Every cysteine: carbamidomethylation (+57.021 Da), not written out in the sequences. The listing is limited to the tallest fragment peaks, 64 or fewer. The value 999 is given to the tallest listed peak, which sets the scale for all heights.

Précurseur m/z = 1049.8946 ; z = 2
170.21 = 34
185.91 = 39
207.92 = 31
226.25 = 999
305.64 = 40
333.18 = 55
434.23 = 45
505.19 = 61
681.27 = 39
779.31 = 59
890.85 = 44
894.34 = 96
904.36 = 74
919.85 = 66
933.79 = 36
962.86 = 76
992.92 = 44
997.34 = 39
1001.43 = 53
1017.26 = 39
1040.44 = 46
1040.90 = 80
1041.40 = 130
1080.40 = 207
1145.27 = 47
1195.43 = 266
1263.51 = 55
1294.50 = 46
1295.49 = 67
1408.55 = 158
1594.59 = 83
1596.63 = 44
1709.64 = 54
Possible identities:
1. SSSGADGENVDGEDDDDTGEK	99%
Calculated monoisotopic mass: 2097.7730 Da; Precursor mass error: +0.8 ppm; Backbone bonds with an ion: 12 of 20; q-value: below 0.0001; Residues the ladder does not order: S3-G4, G7-E8, G12-E13, G19-K21
Peak annotations: 333.18: y3, 434.23: y4, 779.31: y7, 894.34: y8, 1080.40: y10, 1195.43: y11, 1294.50: y12, 1408.55: y13, 1594.59: y15, 1709.64: y16, 890.85: y17 2+, 962.86: y19 2+, 505.19: b6, 904.36: b10, 1040.90: p-H2O 2+, 1041.40: p-NH3 2+

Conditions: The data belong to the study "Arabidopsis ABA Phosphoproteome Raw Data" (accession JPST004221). Taxon: Arabidopsis thaliana. Recorded for this sample: strain: Col-0; genotype: wild type; material: shoot; treatment: abscisic acid (ABA); dose: 50 µM; time: 90 min; extract: phosphopeptide enrichment (HAMMOC). Protease: trypsin. MS2 spectra: HCD, acquired on Q Exactive.